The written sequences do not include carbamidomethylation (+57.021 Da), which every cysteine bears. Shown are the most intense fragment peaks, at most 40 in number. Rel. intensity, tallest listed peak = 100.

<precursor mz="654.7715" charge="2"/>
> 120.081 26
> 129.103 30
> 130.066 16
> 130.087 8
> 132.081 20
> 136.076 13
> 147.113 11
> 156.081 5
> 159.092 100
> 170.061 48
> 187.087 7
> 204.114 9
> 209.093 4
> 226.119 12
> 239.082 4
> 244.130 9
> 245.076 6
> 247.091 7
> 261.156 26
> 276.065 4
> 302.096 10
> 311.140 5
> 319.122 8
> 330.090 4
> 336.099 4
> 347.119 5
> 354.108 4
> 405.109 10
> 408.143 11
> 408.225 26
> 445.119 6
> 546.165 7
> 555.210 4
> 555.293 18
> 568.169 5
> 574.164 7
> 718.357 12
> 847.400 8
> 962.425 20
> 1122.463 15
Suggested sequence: WCDEYFFNK
Estimated probability: 99%
Lower-ranked matches: none
Molecular formula: C62H77N13O17S | Bond coverage: 8 of 8 | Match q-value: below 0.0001 | Measured neutral mass: 1307.528 Da | Order taken from the database: none
Peak annotations:
120.081,imm(F)
129.103,y1-H2O+
130.087,y1-NH3+
136.076,imm(Y)
147.113,y1+
159.092,imm(W)
244.130,y2-NH3+
245.076,internal-DE
261.156,y2+
276.065,internal-CD
311.140,internal-YF
319.122,a2+
347.119,b2+
405.109,internal-CDE
408.143,internal-DEY
408.225,y3+
555.210,internal-DEYF
555.293,y4+
568.169,internal-CDEY
718.357,y5+
847.400,y6+
962.425,y7+
1122.463,y8+

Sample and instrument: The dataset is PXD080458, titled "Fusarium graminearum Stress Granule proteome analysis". The sample derives from Fusarium graminearum. Sample conditions: extract: stress granule-enriched fraction. Digestion protease: trypsin. Instrument used: Q Exactive.